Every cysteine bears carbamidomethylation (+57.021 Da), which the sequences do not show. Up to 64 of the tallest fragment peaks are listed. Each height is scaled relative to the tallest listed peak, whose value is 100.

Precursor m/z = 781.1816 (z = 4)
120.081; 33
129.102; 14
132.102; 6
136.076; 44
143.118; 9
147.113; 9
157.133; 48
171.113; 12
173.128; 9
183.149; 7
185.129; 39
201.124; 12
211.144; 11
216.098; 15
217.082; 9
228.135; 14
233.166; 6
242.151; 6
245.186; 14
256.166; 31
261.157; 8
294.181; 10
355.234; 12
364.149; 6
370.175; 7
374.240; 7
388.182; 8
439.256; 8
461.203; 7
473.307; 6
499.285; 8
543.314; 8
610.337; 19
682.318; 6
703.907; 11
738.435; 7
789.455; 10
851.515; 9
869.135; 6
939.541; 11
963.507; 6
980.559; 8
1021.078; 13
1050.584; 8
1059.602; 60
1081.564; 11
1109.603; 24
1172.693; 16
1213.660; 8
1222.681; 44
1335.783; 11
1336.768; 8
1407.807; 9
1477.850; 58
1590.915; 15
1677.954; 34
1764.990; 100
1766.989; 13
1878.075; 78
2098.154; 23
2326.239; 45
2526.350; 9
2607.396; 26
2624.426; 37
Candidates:
1. AIAVGSPTVNNGYLSSIAAILEEIKGMKFK: 99%
Theoretical neutral mass: 3120.6893 Da
Share of listed intensity explained: 70%
Bond coverage: 23 of 29
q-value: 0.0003
Neutral mass: 3120.697 Da
Stretches of unproven order: A1-I2, G5-S6, T8-V9, G26-K28
Fragment assignments: F immonium (120.081) | y1-H2O (129.102) | Y immonium (136.076) | internal AV-CO (143.118) | y1 (147.113) | a2 (157.133) | internal AV (171.113) | internal TV-CO (173.128) | b2 (185.129) | internal TV (201.124) | internal AVG (228.135) | b3 (256.166) | y2 (294.181) | b4 (355.234) | b6 (499.285) | y5 (610.337) | y12^2+ (703.907) | y6 (738.435) | y7 (851.515) | y17^2+ (939.541) | y8 (980.559) | y18^2+ (1021.078) | b12 (1081.564) | y9 (1109.603) | y10 (1222.681) | y11 (1335.783) | y13 (1477.850) | y14 (1590.915) | y15 (1677.954) | y16 (1764.990) | y17 (1878.075) | y19 (2098.154) | y21 (2326.239) | y23 (2526.350)

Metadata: Digestion enzyme: trypsin. The mass spectrometer used for acquisition was Orbitrap Exploris 480.